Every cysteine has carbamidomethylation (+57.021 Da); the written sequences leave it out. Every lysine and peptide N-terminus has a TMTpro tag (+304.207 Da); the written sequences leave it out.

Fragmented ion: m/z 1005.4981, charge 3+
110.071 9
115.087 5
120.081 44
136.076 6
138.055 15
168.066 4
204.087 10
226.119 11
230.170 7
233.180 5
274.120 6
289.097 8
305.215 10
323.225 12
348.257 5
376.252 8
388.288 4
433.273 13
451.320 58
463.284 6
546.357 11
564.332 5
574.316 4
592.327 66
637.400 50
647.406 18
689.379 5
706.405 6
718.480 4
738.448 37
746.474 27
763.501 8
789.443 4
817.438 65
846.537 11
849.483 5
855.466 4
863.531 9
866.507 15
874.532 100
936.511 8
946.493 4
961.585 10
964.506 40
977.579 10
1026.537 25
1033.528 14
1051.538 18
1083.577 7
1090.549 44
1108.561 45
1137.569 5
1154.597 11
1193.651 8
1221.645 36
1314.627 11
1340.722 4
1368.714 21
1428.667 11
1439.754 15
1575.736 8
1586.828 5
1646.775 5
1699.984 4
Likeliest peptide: ASEPQFSGLFAFNCQCQTWK (99%)
Explained intensity: 70%; Bonds covered: 19 of 19; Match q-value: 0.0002; From protein: Muskelin (Mkln1, Q99PV3); Position in protein: 420-439
Marked peaks:
120.08: F immonium
226.12: int. PQ
289.10: int. CQ
305.22: intact tag
348.26: a1
376.25: b1
451.32: y1
463.28: b2
564.33: a3
574.32: b3-H2O
592.33: b3
637.40: y2
689.38: b4
738.45: y3
789.44: a5
817.44: b5
849.48: y4-NH3
866.51: y4
936.51: a6
946.49: b6-H2O
964.51: b6
1026.54: y5
1033.53: b7-H2O
1051.54: b7
1090.55: b8-H2O
1108.56: b8
1137.57: y6-NH3
1154.60: y6
1193.65: a9
1221.65: b9
1314.63: y7
1340.72: a10
1368.71: b10
1428.67: y8
1439.75: b11
1575.74: y9
1586.83: b12
1646.78: y10

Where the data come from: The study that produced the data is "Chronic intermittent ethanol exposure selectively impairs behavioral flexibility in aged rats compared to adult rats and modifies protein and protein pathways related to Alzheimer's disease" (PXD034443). This sample is of Rattus norvegicus origin. Experimental condition: material: hippocampus; time: aged (70 weeks old at start); tmt mix: ethanol gavage and water gavage rats; fraction: 12. The protease used was trypsin. Note that the instrument was Q Exactive HF.